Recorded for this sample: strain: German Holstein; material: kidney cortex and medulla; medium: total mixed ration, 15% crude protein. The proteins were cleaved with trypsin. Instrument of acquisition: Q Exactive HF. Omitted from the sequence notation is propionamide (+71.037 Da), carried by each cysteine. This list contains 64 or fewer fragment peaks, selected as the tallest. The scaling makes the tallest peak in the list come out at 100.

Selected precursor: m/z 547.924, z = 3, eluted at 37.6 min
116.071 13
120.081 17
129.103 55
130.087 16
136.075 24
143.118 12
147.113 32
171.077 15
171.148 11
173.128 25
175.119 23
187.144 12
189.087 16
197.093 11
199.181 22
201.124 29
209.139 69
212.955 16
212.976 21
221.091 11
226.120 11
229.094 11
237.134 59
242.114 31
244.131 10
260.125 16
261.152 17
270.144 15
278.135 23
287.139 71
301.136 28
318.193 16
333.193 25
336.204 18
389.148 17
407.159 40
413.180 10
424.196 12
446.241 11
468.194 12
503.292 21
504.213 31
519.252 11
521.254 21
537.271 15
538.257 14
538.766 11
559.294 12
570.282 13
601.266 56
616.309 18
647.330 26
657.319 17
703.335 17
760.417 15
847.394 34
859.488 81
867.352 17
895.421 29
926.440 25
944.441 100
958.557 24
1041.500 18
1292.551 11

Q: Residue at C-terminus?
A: K (lysine).

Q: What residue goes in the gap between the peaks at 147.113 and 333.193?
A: Observed difference: 186.080. Matching residue: tryptophan (W). Residue mass: 186.079.

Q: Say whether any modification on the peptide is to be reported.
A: Yes, oxidation on M4.

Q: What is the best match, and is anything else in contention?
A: STAM[Oxidation]PPPPGSSGPEWK 99%

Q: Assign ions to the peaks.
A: 147.113: y1, 333.193: y2, 559.294: y4, 616.309: y5, 703.335: y6, 847.394: y8, 424.196: y8++, 944.441: y9, 1041.500: y10, 521.254: y10++, 189.087: b2, 260.125: b3, 407.159: b4, 504.213: b5, 601.266: b6, 129.103: y1-H2O, 130.087: y1-NH3, 926.440: y9-H2O, 171.077: b2-H2O, 242.114: b3-H2O, 389.148: b4-H2O, 537.271: b6-CH4SO, 413.180: int. PEW, 446.241: int. PPPPG

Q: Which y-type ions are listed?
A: y1, y2, y4, y5, y6, y8, y9 and y10.

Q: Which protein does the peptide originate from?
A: Protein SCO1 homolog, mitochondrial (SCO1, A1A4J8), residues 68 to 83.